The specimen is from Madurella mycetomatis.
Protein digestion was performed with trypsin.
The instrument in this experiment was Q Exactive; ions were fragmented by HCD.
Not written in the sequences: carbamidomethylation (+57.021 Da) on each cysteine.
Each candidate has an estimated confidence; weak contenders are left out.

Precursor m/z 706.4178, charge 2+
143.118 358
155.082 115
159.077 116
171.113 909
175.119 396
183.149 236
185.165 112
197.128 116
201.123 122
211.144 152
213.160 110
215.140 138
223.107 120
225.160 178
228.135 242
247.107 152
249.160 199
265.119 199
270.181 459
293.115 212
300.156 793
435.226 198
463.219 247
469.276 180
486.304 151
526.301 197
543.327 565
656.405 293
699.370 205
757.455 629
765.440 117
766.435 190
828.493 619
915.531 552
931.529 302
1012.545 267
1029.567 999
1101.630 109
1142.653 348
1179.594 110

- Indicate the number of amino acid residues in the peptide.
  Peptide length = 14 residues.

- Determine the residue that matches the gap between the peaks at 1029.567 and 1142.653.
  Subtraction gives 113.086, which matches the residue mass of leucine or isoleucine (L/I) (113.084).

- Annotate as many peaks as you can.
  175.119	y1 +R
486.304	y4 +PLT
543.327	y5 +G
656.405	y6 +L
757.455	y7 +T
828.493	y8 +A
915.531	y9 +S
1029.567	y10 +N
1142.653	y11 +L
171.113	b2 +LG
270.181	b3 +V
469.276	y4-NH3
526.301	y5-NH3
1012.545	y10-NH3
143.118	a2
155.082	int(GP)
159.077	int(SA)
183.149	int(PL-CO)
185.165	int(VL-CO)
197.128	int(TL-H2O)
211.144	int(PL)
213.160	int(VL)
215.140	int(TL)
228.135	int(LN)

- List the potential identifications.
  LGVLNSATLGPLTR (almost certain)

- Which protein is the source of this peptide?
  Protein ecm33 (MMYC01_201119, A0A175WE26), residues 121 to 134.